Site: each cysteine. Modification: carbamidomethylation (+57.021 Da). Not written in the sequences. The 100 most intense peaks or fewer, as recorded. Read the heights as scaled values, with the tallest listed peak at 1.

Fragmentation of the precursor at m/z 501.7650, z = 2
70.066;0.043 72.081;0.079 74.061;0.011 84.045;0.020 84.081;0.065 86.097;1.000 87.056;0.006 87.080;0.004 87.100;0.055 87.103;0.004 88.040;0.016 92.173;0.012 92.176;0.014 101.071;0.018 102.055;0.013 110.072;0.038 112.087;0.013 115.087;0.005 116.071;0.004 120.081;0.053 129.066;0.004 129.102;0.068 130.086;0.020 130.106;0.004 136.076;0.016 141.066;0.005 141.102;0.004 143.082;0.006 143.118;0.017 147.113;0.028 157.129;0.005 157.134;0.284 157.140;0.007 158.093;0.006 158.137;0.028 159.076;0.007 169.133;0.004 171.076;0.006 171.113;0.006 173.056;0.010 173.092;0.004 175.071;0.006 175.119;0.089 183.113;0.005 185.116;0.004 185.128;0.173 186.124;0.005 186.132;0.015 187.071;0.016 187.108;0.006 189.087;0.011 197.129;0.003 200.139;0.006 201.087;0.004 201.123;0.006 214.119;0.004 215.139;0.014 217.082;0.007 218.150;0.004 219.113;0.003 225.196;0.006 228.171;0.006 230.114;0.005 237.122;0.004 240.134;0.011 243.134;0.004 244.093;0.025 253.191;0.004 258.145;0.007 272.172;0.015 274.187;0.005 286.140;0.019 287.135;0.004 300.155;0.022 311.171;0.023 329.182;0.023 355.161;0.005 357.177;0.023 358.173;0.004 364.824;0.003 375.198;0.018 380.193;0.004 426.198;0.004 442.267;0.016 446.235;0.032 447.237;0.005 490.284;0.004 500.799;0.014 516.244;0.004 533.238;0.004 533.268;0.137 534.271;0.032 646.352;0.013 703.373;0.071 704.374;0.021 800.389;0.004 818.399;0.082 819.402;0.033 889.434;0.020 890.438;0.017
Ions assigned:
175.119	y1
375.198	y3
446.235	y4
533.268	y5
646.352	y6
703.373	y7
818.399	y8
889.434	y9
185.128	b2
300.155	b3
357.177	b4
158.093	y1-NH3
287.135	y2-NH3
358.173	y3-NH3
516.244	y5-NH3
800.389	y8-H2O
157.134	a2
329.182	a4
115.087	int AA-CO
141.066	int SA-H2O
143.082	int AA
143.118	int GL-CO
159.076	int SA
171.113	int GL
173.056	int DG
173.092	int AE-CO
183.113	int LS-H2O
187.071	int AD
201.087	int AE
201.123	int LS
230.114	int SAA
240.134	int GLS-H2O
244.093	int ADG
258.145	int GLS
286.140	int DGL
84.045	imm(E-H2O)
86.097	imm(L/I)
88.040	imm(D)
102.055	imm(E)
112.087	imm(R-NH3)
87.100	imm(L/I)+i
158.137	a2+i
186.132	b2+i
447.237	y4+i
534.271	y5+i
704.374	y7+i
819.402	y8+i
890.438	y9+i
Potential peptides:
- IADGLSAAER [firm, 99%]
PTMs: none; Theoretical neutral mass: 1001.5142 Da; Share of listed intensity explained: 77%; Backbone bonds with an ion: 8 of 9; Source protein: ATP synthase subunit b (atpF, B6EHU1); Protein positions: 40-49; Order not shown by the fragments: A8-E9

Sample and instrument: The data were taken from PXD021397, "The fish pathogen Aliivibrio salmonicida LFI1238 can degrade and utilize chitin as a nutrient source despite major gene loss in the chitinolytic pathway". organism=Aliivibrio salmonicida LFI1238. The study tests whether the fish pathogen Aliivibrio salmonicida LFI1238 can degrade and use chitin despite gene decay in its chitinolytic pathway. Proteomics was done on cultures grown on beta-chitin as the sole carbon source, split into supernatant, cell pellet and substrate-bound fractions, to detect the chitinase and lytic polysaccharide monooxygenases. Digestion enzyme: trypsin. Tandem mass spectra were obtained on Q Exactive by means of HCD fragmentation.